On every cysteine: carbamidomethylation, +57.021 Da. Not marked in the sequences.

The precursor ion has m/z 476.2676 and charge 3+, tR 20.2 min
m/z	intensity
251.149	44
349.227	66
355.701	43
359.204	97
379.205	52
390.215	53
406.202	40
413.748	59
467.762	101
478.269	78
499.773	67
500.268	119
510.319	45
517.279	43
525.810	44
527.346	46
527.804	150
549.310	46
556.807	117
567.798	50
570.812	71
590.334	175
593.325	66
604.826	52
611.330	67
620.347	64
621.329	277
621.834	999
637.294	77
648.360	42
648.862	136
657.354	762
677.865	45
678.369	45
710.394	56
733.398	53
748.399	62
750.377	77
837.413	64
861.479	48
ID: IAGMVEEGIPVRR
How sure: near certain, 99%
PTMs: none
Elemental formula: C61H107N19O18S
Explained intensity: 49%
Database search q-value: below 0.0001
Protein: GTP cyclohydrolase-2 (ribA, Q1D4N5)
Position in protein: 171-183
Order taken from the database: G8-I9, P10-R13
Explained peaks: 621.83 = y11^2 | 657.35 = y12^2 | 527.80 = y9^2 | 478.27 = y8^2 | 349.23 = y6^2 | 593.33 = y10^2 | 413.75 = y7^2 | 527.35 = y4 | 510.32 = y4-17

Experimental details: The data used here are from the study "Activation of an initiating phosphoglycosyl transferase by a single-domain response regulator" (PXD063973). Species: Myxococcus xanthus DK 1622. The digesting enzyme was trypsin. Fragmentation: HCD; instrument: Orbitrap Exploris 480.